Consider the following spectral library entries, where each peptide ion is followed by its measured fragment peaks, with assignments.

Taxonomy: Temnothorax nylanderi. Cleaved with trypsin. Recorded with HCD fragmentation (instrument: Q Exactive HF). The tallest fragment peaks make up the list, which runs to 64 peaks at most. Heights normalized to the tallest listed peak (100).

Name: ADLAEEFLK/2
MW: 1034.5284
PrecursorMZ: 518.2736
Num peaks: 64
110.072 7
115.021 8
120.081 22 immonium F
129.103 18 y1-H2O
130.066 4
130.086 7 y1-NH3
134.994 5
136.076 11
137.060 4
141.067 11
143.119 5
147.066 6
147.113 18 y1
149.045 40
157.134 7
158.093 4
159.077 15 a2
160.043 15
167.056 13
175.120 4
176.020 9
178.054 33
183.150 7
185.166 5
187.072 8 b2
201.088 6
201.123 9
210.026 23
212.023 6
221.084 8
223.065 10
228.266 19
229.119 5
233.165 5
239.094 8
246.125 7
246.183 6
249.989 4
254.152 6
259.095 4
260.198 9 y2
274.119 11
281.052 54
299.062 100
299.103 7
300.156 6 b3
322.010 5
326.967 6
330.129 6
344.978 24
359.028 10
406.161 6
407.265 8 y3
415.038 25
475.262 5
477.196 7
536.307 5 y4
588.344 5
665.355 14 y5
736.383 25 y6
849.477 9 y7
964.509 5 y8
988.980 4
1039.021 4
Confidence: 0.99

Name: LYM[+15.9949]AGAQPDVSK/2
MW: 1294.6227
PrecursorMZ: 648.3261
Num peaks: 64
136.076 47 immonium Y
147.113 14 y1
160.043 17
171.150 14
175.120 15
178.053 73
183.113 13
187.072 14
187.109 16
191.085 15
199.109 14
200.140 21
201.123 31
205.083 7
210.025 19
215.103 9
219.080 12
227.102 31
228.135 7
228.260 15
229.118 87
230.082 13
234.145 16 y2
249.160 43 a2
260.043 7
261.157 7
277.156 15 b2
302.135 82 internal DVS
311.108 9
312.156 10 internal PDV
328.188 45
332.192 10
333.209 12
424.193 7 b3
432.221 18
478.248 9
498.181 73
539.208 13
545.293 57 y5
595.197 9
630.301 15
656.328 20 y6-NH3
664.255 9
666.276 7
694.265 7
765.336 14
793.297 12
801.411 35 y8
838.408 7
839.400 8
868.330 100
872.447 41 y9
880.353 7
892.369 9
953.441 8
954.439 13
955.471 18
965.459 15
967.398 75
993.447 14
1019.480 18 y10
1066.469 47
1181.491 43
1183.511 13
Confidence: 0.90